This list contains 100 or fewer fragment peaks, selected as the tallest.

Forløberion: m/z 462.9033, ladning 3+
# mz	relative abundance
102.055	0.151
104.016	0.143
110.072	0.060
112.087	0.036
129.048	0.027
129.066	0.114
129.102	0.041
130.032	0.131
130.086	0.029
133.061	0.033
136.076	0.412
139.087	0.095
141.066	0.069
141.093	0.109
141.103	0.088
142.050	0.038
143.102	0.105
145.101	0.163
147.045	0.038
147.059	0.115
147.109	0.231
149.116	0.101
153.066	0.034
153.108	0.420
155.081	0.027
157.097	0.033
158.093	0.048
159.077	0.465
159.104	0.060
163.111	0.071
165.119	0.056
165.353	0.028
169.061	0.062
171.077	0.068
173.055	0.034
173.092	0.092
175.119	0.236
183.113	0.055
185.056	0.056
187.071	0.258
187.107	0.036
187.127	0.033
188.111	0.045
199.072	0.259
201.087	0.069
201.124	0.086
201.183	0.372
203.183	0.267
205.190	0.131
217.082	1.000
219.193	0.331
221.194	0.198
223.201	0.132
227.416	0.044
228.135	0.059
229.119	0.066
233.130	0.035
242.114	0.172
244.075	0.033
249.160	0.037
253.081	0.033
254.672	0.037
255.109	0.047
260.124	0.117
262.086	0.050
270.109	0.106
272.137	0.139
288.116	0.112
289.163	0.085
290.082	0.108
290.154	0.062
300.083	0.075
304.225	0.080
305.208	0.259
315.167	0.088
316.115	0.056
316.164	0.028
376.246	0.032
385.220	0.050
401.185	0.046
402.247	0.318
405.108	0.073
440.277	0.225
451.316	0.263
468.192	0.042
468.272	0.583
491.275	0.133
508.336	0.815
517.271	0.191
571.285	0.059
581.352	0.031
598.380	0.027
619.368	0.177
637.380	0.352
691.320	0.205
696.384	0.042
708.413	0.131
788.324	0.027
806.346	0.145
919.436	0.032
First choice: [iTRAQ8plex]-YIDC[Propionamide]DLNR
Confidence: 0.90
PTMs: an iTRAQ 8-plex tag on the N-terminus and propionamide on C4
Theoretical neutral mass: 1385.6916 Da
Source protein: Aspartoacylase (ASPA, A0A452G2W5)
Species: Capra hircus
Measured neutral mass: 1385.688 Da
Labelled peaks: 112.087 [imm. R-NH3], 136.076 [imm. Y], 158.093 [y1-NH3], 175.119 [y1], 272.137 [y2-NH3], 289.163 [y2], 385.220 [y3-NH3], 402.247 [y3], 405.108 [DC[Propionamide]D internal], 440.277 [a1], 468.272 [b1], 517.271 [y4], 581.352 [b2], 691.320 [y5], 696.384 [b3], 788.324 [y6-H2O], 806.346 [y6], 919.436 [y7]

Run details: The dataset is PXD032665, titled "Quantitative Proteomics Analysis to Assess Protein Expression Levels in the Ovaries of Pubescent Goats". Origin (species): Capra hircus. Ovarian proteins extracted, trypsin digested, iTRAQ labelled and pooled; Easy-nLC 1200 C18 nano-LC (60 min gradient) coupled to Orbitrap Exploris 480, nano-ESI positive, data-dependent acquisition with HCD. The sample: strain: Anhui white goat; material: ovary; itraq mix: prepubertal and pubertal ovaries. The protease here was trypsin.